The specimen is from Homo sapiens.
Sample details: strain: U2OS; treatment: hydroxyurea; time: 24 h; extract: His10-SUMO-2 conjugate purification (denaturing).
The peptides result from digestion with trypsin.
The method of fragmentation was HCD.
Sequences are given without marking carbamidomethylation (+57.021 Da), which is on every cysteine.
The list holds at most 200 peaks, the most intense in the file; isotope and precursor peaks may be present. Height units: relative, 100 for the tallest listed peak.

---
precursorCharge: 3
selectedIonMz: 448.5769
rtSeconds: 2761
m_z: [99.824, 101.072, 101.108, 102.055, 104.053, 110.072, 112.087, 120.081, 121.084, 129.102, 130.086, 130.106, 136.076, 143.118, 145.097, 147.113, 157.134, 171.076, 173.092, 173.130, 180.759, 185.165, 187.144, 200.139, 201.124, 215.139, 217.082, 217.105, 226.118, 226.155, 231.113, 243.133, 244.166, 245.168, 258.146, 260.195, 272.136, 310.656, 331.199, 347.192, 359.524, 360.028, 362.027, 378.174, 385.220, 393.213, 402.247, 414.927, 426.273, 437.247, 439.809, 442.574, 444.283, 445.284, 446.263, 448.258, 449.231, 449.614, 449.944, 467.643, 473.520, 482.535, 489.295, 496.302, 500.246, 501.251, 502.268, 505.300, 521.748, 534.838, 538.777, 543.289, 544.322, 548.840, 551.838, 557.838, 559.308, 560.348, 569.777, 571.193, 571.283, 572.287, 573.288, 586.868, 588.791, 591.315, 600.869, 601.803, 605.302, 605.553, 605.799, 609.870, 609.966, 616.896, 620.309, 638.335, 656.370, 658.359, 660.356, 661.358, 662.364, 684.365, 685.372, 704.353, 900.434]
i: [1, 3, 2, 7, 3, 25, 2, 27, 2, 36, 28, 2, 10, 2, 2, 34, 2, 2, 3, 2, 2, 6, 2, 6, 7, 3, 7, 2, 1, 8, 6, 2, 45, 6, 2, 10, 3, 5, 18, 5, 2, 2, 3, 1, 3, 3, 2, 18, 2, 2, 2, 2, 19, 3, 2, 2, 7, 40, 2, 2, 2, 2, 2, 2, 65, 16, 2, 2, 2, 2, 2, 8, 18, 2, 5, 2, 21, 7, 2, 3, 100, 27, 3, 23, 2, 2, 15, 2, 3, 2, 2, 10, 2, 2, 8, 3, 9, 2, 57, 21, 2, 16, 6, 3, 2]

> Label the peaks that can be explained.
K immonium (101.108), R-NH3 immonium (112.087), y1-H2O (129.102), y1-NH3 (130.086), y1-H2O isotope (130.106), y1 (147.113), internal IS-CO (173.130), internal IT-CO (187.144), internal IS (201.124), internal IT (215.139), internal TD (217.082), y2-H2O (226.155), y2 (244.166), y2 isotope (245.168), b2 (272.136), y3 (331.199), b3 (385.220), b7++ (393.213), y4-H2O (426.273), precursor-H2O+++ (442.574), y4 (444.283), y4 isotope (445.284), b4 (500.246), b4 isotope (501.251), a5 (543.289), y5 (559.308), b5 (571.283), b5 isotope (572.287), b5 2nd isotope (573.288), a6 (656.370), y6 (660.356), y6 isotope (661.358), y6 2nd isotope (662.364), b6 (684.365), b6 isotope (685.372), b8 (900.434)

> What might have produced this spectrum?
{"RDLDAITDISPK": 0.99}

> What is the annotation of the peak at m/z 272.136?
m/z 272.136, ion b2, the first 2 residues (RD), charge 1+.

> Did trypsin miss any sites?
1 skipped, after R1.

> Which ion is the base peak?
It is b5 at m/z 571.283: the first 5 residues (RDLDA), charge 1+.